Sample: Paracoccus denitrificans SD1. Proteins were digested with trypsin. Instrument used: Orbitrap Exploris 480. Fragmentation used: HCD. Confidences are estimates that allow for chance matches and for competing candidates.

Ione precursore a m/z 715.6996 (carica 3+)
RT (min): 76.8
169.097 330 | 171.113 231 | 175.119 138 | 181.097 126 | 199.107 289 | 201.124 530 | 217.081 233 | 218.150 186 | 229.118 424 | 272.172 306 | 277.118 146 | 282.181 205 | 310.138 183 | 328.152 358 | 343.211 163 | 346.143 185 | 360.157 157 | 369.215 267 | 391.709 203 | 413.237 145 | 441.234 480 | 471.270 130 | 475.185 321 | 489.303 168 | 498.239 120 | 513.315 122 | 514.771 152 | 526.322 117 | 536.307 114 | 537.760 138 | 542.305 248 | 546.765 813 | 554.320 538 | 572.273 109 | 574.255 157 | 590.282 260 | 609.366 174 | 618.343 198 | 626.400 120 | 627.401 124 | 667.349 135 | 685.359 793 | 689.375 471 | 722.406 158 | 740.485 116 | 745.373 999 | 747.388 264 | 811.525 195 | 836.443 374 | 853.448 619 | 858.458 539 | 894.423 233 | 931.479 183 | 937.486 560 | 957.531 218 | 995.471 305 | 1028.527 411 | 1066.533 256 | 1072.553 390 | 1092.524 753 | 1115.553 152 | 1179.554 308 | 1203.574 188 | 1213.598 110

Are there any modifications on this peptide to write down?
Yes. The peptide carries the following: oxidation on M13.

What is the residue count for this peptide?
Residue count: 20.

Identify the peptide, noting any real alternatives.
PTEILMPALSPTM(ox)EEGTLAK
Reliability: very strong
Lower-ranked matches: none

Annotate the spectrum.
m/z 218.150: y2
m/z 489.303: y5
m/z 618.343: y6
m/z 747.388: y7
m/z 894.423: y8
m/z 995.471: y9
m/z 498.239: y9++
m/z 1092.524: y10
m/z 546.765: y10++
m/z 1179.554: y11
m/z 590.282: y11++
m/z 199.107: b2
m/z 328.152: b3
m/z 441.234: b4
m/z 554.320: b5
m/z 685.359: b6
m/z 853.448: b8
m/z 201.124: y2-NH3
m/z 931.479: y9-CH4SO
m/z 1028.527: y10-CH4SO
m/z 537.760: y10-H2O++
m/z 1115.553: y11-CH4SO
m/z 181.097: b2-H2O
m/z 310.138: b3-H2O
m/z 536.307: b5-H2O
m/z 667.349: b6-H2O
m/z 171.113: a2
m/z 413.237: a4
m/z 526.322: a5
m/z 169.097: int PA
m/z 282.181: int PAL
m/z 346.143: int PTM(ox)
m/z 369.215: int PALS
Probably co-isolated: DLMDVLPDASIDK (2+), giving b2 229.118, b3 360.157, b4 475.185, b5 574.255, y7 745.373, y8 858.458, y9 957.531, y10 1072.553